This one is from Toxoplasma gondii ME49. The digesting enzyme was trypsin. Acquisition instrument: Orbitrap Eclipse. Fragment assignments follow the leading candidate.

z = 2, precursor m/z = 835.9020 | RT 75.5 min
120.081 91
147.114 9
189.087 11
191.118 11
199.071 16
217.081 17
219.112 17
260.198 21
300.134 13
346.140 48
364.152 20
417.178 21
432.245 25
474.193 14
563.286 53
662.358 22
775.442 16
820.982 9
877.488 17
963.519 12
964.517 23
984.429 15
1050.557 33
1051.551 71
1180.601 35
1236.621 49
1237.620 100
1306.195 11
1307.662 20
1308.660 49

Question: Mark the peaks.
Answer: 147.114: y1 +K, 260.198: y2 +I, 432.245: y4 +GD, 563.286: y5 +M, 662.358: y6 +V, 775.442: y7 +L, 963.519: y9 +ST, 1050.557: y10 +S, 1236.621: y12 +GE, 1307.662: y13 +A, 217.081: b2 +ES, 364.152: b3 +F, 199.071: b2-H2O, 346.140: b3-H2O, 417.178: b4-H2O, 189.087: a2, 191.118: int FA-CO, 219.112: int FA, 120.081: F immonium

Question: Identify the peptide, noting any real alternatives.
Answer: ESFAGESSTLVMGDIK, firm

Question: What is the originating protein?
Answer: Formate-nitrite transporter 1 (TGME49_209800, A0A125YSC7), residues 317 to 332.

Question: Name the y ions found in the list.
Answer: y1, y2, y4, y5, y6, y7, y9, y10, y12 and y13.